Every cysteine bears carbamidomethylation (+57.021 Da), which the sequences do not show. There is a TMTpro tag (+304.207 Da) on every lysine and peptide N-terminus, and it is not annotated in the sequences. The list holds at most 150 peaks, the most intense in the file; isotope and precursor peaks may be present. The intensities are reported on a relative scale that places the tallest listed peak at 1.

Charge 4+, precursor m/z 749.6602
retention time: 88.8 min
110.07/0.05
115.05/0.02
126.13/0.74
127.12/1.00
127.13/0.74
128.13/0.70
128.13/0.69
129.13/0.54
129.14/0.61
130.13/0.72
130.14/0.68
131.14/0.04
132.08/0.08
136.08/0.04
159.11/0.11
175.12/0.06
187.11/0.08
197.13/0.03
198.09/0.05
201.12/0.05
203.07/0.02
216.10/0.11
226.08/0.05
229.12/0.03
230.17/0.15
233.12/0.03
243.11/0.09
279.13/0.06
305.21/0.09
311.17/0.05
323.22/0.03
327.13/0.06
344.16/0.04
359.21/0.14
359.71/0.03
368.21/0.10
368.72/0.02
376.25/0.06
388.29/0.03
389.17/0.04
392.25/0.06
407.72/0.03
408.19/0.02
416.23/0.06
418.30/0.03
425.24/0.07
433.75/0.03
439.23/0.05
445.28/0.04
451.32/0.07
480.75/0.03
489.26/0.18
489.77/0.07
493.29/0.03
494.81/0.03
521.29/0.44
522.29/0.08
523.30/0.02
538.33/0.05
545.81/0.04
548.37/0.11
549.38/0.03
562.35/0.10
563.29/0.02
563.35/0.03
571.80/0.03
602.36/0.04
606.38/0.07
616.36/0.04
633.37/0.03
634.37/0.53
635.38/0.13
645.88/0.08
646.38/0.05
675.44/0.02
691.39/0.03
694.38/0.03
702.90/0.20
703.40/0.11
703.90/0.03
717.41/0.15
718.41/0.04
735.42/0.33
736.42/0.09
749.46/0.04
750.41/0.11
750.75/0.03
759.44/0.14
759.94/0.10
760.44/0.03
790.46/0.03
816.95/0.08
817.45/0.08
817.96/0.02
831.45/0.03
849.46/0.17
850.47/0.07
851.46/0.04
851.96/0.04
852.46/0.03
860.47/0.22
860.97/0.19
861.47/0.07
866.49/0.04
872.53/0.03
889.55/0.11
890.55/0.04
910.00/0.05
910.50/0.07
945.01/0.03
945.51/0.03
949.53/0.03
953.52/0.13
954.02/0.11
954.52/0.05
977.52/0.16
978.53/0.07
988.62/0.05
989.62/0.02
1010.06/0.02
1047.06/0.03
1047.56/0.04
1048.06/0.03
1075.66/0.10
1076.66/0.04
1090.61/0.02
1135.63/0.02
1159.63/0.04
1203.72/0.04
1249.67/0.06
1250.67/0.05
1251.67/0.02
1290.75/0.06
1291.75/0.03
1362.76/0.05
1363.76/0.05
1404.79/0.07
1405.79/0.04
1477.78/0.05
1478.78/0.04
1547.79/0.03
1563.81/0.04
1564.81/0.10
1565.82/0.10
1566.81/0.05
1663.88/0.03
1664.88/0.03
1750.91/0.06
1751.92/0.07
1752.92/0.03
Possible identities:
1. SEITNQLSVSDINSQSVGGARPK	0.99
Modified residues: only the fixed ones
Molecular formula: C114[13C]14H217N33[15N]4O44
Calculated mass: 2994.6231 Da
Precursor mass error: -3.8 ppm
Share of listed intensity explained: 80%
Backbone bonds with an ion: 19 of 22
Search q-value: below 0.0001
Source protein: Zinc finger FYVE domain-containing protein 16 (ZFYVE16, Q7Z3T8)
Precursor neutral mass: 2994.612 Da
Explained peaks: internal-GG = 115.05; tag reporter = 126.13; tag reporter = 127.12; tag reporter = 127.13; tag reporter = 128.13; tag reporter = 128.13; tag reporter = 129.13; tag reporter = 129.14; tag reporter = 130.13; tag reporter = 130.14; tag reporter = 131.14; internal-SV-CO = 159.11; internal-SV = 187.11; internal-TN-H2O = 198.09; internal-LS = 201.12; internal-SD = 203.07; internal-TN = 216.10; internal-DI = 229.12; internal-NQ = 243.11; intact tag = 305.21; internal-TNQ = 344.16; internal-SVSD = 389.17; b1+ = 392.25; y6++ = 445.28; y1+ = 451.32; a2+ = 493.29; y7++ = 494.81; b2+ = 521.29; b2+ isotope = 522.29; b2+ 2nd isotope = 523.30; y8++ = 538.33; y2+ = 548.37; y2+ isotope = 549.38; y9++ = 602.36; a3+ = 606.38; b3-H2O+ = 616.36; b3+ = 634.37; b3+ isotope = 635.38; y10++ = 645.88; y10++ isotope = 646.38; y11-NH3++ = 694.38; y11++ = 702.90; y11++ isotope = 703.40; y11++ 2nd isotope = 703.90; b4-H2O+ = 717.41; b4-H2O+ isotope = 718.41; b4+ = 735.42; b4+ isotope = 736.42; y12++ = 759.44; y12++ isotope = 759.94; y12++ 2nd isotope = 760.44; y13++ = 816.95; y13++ isotope = 817.45; y13++ 2nd isotope = 817.96; b5-H2O+ = 831.45; b5+ = 849.46; b5+ isotope = 850.47; b5+ 2nd isotope = 851.46; y14++ = 860.47; y14++ isotope = 860.97; y14++ 2nd isotope = 861.47; y6-NH3+ = 872.53; y6+ = 889.55; y6+ isotope = 890.55; y15++ = 910.00; y15++ isotope = 910.50; y16-NH3++ = 945.01; y16-NH3++ isotope = 945.51; a6+ = 949.53; y16++ = 953.52; y16++ isotope = 954.02; y16++ 2nd isotope = 954.52; b6+ = 977.52; b6+ isotope = 978.53; y7+ = 988.62; y7+ isotope = 989.62; y17++ = 1010.06; y8+ = 1075.66; y8+ isotope = 1076.66; b7+ = 1090.61; b8-H2O+ = 1159.63; y9+ = 1203.72; y10+ = 1290.75; y10+ isotope = 1291.75; y11+ = 1404.79; y11+ isotope = 1405.79

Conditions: Source species: Homo sapiens. The digestion used trypsin. The peptide ions were fragmented by HCD; the mass spectrometer was Orbitrap Exploris 480.